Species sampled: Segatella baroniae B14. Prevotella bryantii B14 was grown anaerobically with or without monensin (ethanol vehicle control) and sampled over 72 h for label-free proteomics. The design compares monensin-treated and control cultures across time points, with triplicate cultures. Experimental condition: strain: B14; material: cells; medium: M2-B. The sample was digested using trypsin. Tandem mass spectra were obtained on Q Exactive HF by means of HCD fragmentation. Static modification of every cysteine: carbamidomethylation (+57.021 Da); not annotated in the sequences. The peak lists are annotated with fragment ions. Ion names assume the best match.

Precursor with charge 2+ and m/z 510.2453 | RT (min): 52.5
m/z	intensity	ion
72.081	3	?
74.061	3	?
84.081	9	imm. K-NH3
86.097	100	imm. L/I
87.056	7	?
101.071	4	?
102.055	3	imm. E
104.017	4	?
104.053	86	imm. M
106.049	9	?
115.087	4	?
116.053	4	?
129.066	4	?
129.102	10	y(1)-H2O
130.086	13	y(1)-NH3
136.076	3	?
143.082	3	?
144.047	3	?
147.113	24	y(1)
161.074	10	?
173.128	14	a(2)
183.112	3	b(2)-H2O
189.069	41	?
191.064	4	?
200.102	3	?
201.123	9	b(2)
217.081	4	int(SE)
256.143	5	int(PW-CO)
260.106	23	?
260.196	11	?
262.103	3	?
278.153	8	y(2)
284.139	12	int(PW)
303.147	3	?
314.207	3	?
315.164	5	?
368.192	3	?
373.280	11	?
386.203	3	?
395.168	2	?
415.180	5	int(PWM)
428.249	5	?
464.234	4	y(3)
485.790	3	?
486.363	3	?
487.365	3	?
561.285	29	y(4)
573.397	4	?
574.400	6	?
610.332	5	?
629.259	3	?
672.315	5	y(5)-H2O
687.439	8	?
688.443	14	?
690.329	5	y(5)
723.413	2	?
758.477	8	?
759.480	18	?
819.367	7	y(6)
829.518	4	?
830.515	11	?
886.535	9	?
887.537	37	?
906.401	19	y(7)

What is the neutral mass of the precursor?
1018.476 Da; that is (m/z − 1.00728) times 2.

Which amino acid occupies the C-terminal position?
Lysine (K)

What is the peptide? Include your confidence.
ISEEPWMK
Chance of being right: 99%
Another precursor seems to contribute: MGAANSILIK, charge 2, m/z 509.29; its peaks: b(2) 189.069, b(3) 260.106, y(2) 260.196, y(3) 373.280, y(4) 486.363, y(5) 573.397, y(6) 687.439, y(7) 758.477, y(8) 829.518, y(9) 886.535